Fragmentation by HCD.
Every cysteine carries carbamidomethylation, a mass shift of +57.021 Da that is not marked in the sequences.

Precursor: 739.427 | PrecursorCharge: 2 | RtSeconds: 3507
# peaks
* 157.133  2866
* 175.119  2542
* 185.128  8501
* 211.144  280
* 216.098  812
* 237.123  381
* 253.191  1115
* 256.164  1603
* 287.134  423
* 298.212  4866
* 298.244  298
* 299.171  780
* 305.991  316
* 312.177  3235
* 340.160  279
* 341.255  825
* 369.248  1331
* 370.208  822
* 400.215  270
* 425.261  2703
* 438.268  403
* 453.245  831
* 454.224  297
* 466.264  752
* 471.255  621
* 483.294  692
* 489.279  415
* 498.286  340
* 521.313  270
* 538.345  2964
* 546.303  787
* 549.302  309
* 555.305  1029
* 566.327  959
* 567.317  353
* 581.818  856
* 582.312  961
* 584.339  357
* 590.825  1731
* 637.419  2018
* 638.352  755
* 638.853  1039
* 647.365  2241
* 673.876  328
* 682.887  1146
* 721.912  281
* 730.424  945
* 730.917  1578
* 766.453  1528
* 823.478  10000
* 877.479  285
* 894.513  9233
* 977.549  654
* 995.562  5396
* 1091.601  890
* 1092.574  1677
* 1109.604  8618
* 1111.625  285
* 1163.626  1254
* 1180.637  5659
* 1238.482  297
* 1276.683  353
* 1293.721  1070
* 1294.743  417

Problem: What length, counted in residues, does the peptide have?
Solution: Residues: 14.

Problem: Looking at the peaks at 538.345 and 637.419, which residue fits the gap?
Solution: It works out to 99.074, which fits valine (V) (residue mass 99.068).

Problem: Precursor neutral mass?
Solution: First m/z − 1.00728, then × 2: 1476.839 Da.

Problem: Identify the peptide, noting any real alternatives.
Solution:
  IALANTAGEVLLHR, confident, 99%

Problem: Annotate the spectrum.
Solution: y7 = 823.478, y8 = 894.513, y10 = 1109.604, b2 = 185.128, y11 = 1180.637, y9 = 995.562, b3 = 298.212, y2 = 312.177, y4 = 538.345, a2 = 157.133, y3 = 425.261, y1 = 175.119, y12²⁺ = 647.365, y5 = 637.419, y11²⁺ = 590.825, y10-NH3 = 1092.574, ALA internal = 256.164, precursor-NH3²⁺ = 730.917, y6 = 766.453, b4 = 369.248, y13²⁺ = 682.887, y12 = 1293.721, y12-NH3²⁺ = 638.853, y10²⁺ = 555.305, y11-NH3²⁺ = 582.312, b6-H2O = 566.327, precursor-H2O²⁺ = 730.424, y10-H2O = 1091.601, y11-H2O²⁺ = 581.818, a4 = 341.255, ALAN internal = 370.208, NT internal = 216.098, y10-H2O²⁺ = 546.303, LAN internal = 299.171, b7-NH3 = 638.352, b5-NH3 = 466.264, b5 = 483.294, y9-H2O = 977.549, ANT internal = 287.134, y9-H2O²⁺ = 489.279, b6 = 584.339, b6-NH3 = 567.317, y9²⁺ = 498.286, y13-H2O²⁺ = 673.876, y8-NH3 = 877.479, LANT internal = 400.215, y4-NH3 = 521.313

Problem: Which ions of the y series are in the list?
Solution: y1, y2, y3, y4, y5, y6, y7, y8, y9, y10, y11, y12 and y13.

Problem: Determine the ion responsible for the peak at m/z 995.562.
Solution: mz=995.562; ion=y9; description=the last 9 residues (TAGEVLLHR), charge 1+

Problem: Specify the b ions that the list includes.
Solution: b2, b3, b4, b5 and b6.

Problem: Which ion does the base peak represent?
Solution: Peak m/z 823.478 -> y7: the last 7 residues (GEVLLHR), charge 1+.